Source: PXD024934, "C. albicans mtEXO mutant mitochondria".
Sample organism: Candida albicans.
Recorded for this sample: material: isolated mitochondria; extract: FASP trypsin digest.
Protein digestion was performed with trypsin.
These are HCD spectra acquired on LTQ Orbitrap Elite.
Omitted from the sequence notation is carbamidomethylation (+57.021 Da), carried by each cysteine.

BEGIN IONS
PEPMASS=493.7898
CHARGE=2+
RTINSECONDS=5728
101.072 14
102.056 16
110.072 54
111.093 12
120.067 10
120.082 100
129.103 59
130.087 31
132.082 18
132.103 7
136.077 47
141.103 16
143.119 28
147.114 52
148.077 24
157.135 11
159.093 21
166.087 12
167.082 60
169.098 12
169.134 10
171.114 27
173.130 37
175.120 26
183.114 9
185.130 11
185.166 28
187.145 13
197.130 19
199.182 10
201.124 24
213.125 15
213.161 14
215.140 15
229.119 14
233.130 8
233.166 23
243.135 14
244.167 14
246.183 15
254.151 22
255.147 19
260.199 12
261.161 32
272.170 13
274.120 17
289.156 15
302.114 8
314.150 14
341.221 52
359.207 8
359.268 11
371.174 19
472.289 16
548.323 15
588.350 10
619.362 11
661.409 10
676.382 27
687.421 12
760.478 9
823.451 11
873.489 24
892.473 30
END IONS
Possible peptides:
- LGN[Deamidated]GWVLVK (0.80)
Observed mass: 985.565 Da
Peaks accounted for: y1 147.11, y2 246.18, y3 359.27, y8 873.49, b2 171.11, y1-H2O 129.10, y1-NH3 130.09, a2 143.12, Imm-W 159.09